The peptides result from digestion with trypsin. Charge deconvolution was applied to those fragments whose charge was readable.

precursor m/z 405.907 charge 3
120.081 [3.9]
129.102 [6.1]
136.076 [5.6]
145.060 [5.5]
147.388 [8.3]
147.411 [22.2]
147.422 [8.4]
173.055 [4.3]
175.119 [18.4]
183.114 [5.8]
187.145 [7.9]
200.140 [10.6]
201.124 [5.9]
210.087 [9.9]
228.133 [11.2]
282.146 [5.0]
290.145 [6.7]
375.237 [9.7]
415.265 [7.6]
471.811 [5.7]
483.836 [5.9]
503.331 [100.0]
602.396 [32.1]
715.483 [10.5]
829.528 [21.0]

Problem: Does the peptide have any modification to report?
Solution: No modifications to list.

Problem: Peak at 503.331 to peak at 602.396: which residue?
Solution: For a gap of 99.065, the match is valine (V), with residue mass 99.068.

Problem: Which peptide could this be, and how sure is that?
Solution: DGTLNLVSIRK, high

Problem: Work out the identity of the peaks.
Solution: 129.102 = y1-H2O | 145.060 = a2 | 173.055 = b2 | 183.114 = SI-H2O internal | 200.140 = y3-NH3²⁺ | 201.124 = SI internal | 228.133 = LN internal | 415.265 = y7²⁺ | 471.811 = y8²⁺ | 503.331 = y4 | 602.396 = y5 | 715.483 = y6 | 829.528 = y7

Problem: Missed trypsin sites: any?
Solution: The enzyme failed to cut after R10, giving a count of 1.

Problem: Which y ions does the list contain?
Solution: y4, y5, y6, y7 and y8.

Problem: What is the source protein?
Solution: NOC3-like protein (LOC113501745, A0A7E5WDL3, Trichoplusia ni), residues 268 to 278.

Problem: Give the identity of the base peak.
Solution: Peak m/z 503.331 -> y4: the last 4 residues (SIRK), charge 1+.